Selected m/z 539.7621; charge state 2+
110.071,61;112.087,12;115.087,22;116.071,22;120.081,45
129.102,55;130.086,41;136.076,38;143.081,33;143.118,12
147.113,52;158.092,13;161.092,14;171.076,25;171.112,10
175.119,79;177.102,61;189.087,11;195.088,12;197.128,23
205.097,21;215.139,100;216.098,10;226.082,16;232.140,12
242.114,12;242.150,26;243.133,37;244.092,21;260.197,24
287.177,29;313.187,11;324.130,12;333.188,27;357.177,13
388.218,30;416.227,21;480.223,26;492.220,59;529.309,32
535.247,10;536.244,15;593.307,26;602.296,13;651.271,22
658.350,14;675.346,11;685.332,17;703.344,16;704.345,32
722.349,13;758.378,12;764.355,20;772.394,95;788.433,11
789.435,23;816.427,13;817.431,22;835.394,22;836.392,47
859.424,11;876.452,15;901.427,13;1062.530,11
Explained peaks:
R-NH3 immonium 112.087
y1-NH3 158.092
y1 175.119
a2 215.139
y2 232.140
b2 243.133
y3 333.188
b3 357.177
y4-CH4SO 416.227
y4 480.223
y5-CH4SO 529.309
y5 593.307
y6-CH4SO 658.350
y6-H2O 704.345
y6 722.349
y7-CH4SO 772.394
y7 836.392
Proposed peptide: LENELM[+15.9949]TGR
Confidence in the match: 99%
Other candidates: none
Formula: C43H75N13O17S; Theoretical neutral mass: 1077.5125 Da; Cleavages seen: 7 of 8; Stretches of unproven order: L1-E2

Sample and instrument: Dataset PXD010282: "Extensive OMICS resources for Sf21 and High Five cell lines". Species in the dataset: Spodoptera frugiperda and Trichoplusia ni. Recorded for this sample: strain: Sf21; material: cells; extract: tryptic peptides, high pH reversed-phase prefractionated; method: MaxQuant Andromeda peak list, HCD FTMS. Enzyme: trypsin. Processing: isotope clusters collapsed and converted to charge 1; other peaks left as measured.